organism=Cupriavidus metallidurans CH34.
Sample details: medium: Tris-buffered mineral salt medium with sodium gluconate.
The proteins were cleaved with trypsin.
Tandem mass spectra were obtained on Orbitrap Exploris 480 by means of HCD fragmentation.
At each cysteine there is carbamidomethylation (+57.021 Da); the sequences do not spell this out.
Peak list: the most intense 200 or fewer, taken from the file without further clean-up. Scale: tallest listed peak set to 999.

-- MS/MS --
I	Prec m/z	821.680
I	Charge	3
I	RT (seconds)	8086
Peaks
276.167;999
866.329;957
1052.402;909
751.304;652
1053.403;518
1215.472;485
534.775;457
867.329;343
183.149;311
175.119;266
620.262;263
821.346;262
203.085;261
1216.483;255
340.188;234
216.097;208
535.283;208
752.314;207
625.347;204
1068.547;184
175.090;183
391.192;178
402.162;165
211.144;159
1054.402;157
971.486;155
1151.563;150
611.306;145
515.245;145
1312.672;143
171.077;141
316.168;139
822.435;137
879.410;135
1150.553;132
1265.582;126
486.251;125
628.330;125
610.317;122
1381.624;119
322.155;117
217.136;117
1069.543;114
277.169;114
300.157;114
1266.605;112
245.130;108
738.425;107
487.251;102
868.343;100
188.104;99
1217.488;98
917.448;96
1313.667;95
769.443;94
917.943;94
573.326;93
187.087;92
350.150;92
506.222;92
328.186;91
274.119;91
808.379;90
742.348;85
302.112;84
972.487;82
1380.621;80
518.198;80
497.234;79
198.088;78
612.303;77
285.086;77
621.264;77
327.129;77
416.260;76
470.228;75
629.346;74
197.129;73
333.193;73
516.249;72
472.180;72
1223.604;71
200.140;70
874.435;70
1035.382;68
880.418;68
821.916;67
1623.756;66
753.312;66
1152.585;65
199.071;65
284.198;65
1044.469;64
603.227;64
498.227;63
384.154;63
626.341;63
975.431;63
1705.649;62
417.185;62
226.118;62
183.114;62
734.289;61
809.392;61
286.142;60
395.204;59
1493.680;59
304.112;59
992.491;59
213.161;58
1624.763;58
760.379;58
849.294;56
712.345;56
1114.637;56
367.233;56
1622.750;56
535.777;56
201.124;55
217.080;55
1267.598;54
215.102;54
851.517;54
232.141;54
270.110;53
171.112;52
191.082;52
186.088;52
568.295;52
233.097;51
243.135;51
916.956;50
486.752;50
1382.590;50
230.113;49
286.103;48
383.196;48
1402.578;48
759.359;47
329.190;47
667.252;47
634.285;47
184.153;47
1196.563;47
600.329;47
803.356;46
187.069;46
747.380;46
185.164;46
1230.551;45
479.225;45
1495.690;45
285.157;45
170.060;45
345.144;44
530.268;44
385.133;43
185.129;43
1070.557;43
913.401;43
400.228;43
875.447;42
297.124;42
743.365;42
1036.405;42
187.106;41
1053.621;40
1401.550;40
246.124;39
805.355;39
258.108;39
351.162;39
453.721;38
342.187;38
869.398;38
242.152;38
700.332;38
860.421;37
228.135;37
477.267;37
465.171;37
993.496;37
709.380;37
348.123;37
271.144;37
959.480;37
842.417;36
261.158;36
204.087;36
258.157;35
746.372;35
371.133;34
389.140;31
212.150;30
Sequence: NTEGLLMTDSWYWDMNDDTR
Assignment confidence: 99%
Molecular formula: C105H151N27O38S2; Intensity explained: 49%; Bonds covered: 16 of 19; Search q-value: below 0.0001; Order not shown by the fragments: N1-T2, M7-T8, D9-S10
Assigned peaks:
* 171.112 = internal GL
* 175.119 = y1
* 187.069 = internal EG
* 188.104 = a2
* 198.088 = b2-H2O
* 199.071 = b2-NH3
* 216.097 = b2
* 217.080 = internal TD
* 217.136 = internal LM-CO
* 233.097 = internal MT
* 245.130 = internal LM
* 246.124 = internal SW-CO
* 258.157 = y2-H2O
* 274.119 = internal SW
* 276.167 = y2
* 277.169 = y2 isotope
* 284.198 = internal GLL
* 286.103 = internal TDS-H2O
* 300.157 = internal EGL
* 302.112 = internal WD
* 304.112 = internal TDS
* 322.155 = internal WY-CO
* 327.129 = b3-H2O
* 345.144 = b3
* 348.123 = internal MTD
* 350.150 = internal WY
* 384.154 = b4-H2O
* 385.133 = b4-NH3
* 391.192 = y3
* 402.162 = b4
* 487.251 = a5
* 497.234 = b5-H2O
* 506.222 = y4
* 515.245 = b5
* 516.249 = b5 isotope
* 518.198 = y8-NH3++
* 610.317 = b6-H2O
* 611.306 = b6-NH3
* 620.262 = y5
* 621.264 = y5 isotope
* 628.330 = b6
* 742.348 = b7-NH3
* 751.304 = y6
* 752.314 = y6 isotope
* 753.312 = y6 2nd isotope
* 860.421 = b8
* 866.329 = y7
* 867.329 = y7 isotope
* 1035.382 = y8-NH3
* 1044.469 = b10-H2O
* 1052.402 = y8
* 1053.403 = y8 isotope
* 1054.402 = y8 2nd isotope
* 1215.472 = y9
* 1216.483 = y9 isotope
* 1217.488 = y9 2nd isotope
* 1230.551 = b11-H2O
* 1401.550 = y10